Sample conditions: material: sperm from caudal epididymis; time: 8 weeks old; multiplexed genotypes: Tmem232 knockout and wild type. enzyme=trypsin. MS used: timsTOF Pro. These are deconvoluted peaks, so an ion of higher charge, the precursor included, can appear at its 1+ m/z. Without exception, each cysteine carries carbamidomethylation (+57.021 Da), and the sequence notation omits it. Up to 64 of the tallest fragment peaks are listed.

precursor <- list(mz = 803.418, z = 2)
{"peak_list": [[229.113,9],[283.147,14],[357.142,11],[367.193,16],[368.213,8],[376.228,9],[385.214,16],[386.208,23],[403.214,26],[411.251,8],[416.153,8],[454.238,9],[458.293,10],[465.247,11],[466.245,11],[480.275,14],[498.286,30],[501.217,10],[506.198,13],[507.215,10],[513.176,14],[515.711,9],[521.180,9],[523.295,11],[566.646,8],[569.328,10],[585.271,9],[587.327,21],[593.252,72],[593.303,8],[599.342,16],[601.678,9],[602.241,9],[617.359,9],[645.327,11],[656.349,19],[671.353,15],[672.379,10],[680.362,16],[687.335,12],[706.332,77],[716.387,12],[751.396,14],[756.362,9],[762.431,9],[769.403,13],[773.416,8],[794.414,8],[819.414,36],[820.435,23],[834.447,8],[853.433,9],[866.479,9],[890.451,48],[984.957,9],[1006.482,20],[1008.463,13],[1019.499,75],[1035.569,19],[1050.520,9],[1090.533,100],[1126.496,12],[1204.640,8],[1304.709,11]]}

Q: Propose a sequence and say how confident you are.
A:
1. STLTLAEAILSSEDR (secure, 99%)

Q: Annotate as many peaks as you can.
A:
mz,ion
593.252,y5
706.332,y6
819.414,y7
890.451,y8
1019.499,y9
1090.533,y10
403.214,b4
587.327,b6
716.387,b7
593.303,y11-H2O++
751.396,y14-NH3++
385.214,b4-H2O
498.286,b5-H2O
569.328,b6-H2O
769.403,b8-H2O
794.414,prec-H2O++

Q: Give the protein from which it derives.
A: Cilia and flagella associated protein 46 (Cfap46, E9Q2C0), residues 1729 to 1743.

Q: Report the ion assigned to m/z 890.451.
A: It is y8 at m/z 890.451: the last 8 residues (AILSSEDR), charge 1+.

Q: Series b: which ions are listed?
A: b4, b6 and b7.

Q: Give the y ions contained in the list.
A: y5, y6, y7, y8, y9 and y10.